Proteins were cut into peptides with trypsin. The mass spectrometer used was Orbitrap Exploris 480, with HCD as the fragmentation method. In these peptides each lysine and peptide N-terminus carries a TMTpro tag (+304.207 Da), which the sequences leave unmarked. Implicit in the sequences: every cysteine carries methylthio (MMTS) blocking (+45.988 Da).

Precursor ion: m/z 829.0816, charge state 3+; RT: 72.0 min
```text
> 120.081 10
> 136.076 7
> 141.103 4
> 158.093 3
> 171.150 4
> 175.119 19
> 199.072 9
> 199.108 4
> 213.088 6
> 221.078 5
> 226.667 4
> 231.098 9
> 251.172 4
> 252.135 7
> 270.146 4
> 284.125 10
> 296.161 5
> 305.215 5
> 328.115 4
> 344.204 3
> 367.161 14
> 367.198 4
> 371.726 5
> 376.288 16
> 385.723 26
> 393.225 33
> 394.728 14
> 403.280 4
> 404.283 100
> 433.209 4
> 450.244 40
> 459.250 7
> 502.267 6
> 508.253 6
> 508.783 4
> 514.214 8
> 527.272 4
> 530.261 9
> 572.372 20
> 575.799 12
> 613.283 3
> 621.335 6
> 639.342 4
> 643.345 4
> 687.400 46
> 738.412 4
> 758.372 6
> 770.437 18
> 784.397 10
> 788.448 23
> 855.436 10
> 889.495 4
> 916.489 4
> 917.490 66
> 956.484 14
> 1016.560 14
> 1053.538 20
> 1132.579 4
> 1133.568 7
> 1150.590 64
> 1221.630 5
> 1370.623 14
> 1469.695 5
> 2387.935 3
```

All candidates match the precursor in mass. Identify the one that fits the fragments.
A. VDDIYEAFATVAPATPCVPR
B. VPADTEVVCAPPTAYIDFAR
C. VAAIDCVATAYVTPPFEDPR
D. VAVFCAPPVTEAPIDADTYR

B.

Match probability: 99%
Peak assignments: 120.08: immonium F, 136.08: immonium Y, 158.09: y1-NH3+, 175.12: y1+, 199.11: internal PT, 213.09: internal TE-H2O, 231.10: internal TE, 252.14: internal PTA-H2O, 270.15: internal PTA, 284.13: internal PAD, 296.16: internal PPT, 305.22: tag ion, 367.20: internal APPT, 376.29: a1+, 393.23: y3+, 404.28: b1+, 433.21: internal PTAY, 508.25: y4+, 514.21: internal PADTE, 527.27: y9++, 530.26: internal PPTAY, 572.37: b3+, 575.80: y10++, 613.28: internal PADTEV, 621.34: y5+, 643.35: internal PPTAYI, 687.40: b4+, 770.44: b5-H2O+, 784.40: y6+, 788.45: b5+, 855.44: y7+, 889.50: a6+, 917.49: b6+, 956.48: y8+, 1016.56: b7+, 1053.54: y9+, 1132.58: y10-H2O+, 1133.57: y10-NH3+, 1150.59: y10+, 1221.63: y11+, 1370.62: y12+, 1469.70: y13+